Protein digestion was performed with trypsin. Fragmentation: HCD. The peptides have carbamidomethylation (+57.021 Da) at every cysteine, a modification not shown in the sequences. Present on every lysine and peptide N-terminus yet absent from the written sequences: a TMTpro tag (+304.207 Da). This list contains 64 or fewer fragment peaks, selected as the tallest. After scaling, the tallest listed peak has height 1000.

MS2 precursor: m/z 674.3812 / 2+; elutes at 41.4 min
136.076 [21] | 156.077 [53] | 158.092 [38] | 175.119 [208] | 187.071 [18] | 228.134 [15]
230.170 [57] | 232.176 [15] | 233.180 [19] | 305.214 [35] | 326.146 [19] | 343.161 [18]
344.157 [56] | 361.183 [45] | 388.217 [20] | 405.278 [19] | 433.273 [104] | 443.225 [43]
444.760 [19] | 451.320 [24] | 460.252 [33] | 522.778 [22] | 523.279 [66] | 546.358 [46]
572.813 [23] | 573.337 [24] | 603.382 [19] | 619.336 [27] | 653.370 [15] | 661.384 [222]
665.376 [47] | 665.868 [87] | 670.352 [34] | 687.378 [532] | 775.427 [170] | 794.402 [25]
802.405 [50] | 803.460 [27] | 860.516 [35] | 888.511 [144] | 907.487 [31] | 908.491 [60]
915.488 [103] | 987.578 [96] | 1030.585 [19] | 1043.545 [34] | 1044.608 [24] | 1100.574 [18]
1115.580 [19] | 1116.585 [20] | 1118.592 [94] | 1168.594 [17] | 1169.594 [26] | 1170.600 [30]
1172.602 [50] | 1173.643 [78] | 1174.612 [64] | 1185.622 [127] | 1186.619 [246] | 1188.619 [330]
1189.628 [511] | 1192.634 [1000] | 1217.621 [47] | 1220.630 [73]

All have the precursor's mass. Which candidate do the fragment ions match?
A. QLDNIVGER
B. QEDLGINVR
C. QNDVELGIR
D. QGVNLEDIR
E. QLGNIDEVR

A = QLDNIVGER. Series b and y, matched ions: 15 for A, 4 for B, 4 for C, 4 for D and 7 for E.

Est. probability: 0.99
Explained peaks:
mz,ion
687.378,y6+
661.384,b3+
175.119,y1+
775.427,b4+
888.511,b5+
433.273,b1+
915.488,y8+
987.578,b6+
665.868,parent-NH3++
1173.643,b8+
344.157,y3-NH3+
802.405,y7+
665.376,parent-H2O++
546.358,b2+
361.183,y3+
443.225,y4-NH3+
158.092,y1-NH3+
860.516,a5+
305.214,intact tag
670.352,y6-NH3+
460.252,y4+
1044.608,b7+
573.337,y5+
405.278,a1+
343.161,internal LDN